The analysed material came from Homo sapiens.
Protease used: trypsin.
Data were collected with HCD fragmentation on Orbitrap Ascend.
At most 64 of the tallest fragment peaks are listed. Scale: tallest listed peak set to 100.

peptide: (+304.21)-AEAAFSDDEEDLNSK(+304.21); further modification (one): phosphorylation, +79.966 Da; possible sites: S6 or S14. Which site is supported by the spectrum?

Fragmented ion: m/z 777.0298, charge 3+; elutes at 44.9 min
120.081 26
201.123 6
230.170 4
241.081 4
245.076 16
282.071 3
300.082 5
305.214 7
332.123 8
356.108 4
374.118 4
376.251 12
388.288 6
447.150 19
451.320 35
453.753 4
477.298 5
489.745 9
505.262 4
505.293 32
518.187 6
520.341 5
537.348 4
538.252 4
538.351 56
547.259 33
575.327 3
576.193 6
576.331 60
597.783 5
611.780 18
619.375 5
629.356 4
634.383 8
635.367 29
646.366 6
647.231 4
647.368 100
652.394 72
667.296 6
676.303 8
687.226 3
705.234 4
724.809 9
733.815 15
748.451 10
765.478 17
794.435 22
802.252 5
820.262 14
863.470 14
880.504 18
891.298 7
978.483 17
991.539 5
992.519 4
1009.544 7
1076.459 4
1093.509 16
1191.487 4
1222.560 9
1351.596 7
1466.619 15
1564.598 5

The modification is placed on S6, which gives (+304.21)-AEAAFS(+79.97)DDEEDLNSK(+304.21). Agreement with y2 at 538.351, y3 at 652.394 and y5 at 880.504 is found for S6 but not for S14.

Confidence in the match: 99%
Fragment annotation: imm F 120.081; internal-DE 245.076; cleaved tag 305.214; internal-DEE-18 356.108; internal-DEE 374.118; b1 376.251; y1 451.320; a2 477.298; b2 505.293; y2-18 520.341; y2 538.351; b3 576.331; a4 619.375; b4-18 629.356; y3-18 634.383; y3-17 635.367; b4 647.368; y3 652.394; y4-17 748.451; y4 765.478; b5 794.435; y5 880.504; b7-98 978.483; y6-18 991.539; y6-17 992.519; y6 1009.544; b7 1076.459; b8-98 1093.509; b8 1191.487; b9-98 1222.560; b10-98 1351.596; b11-98 1466.619; b11 1564.598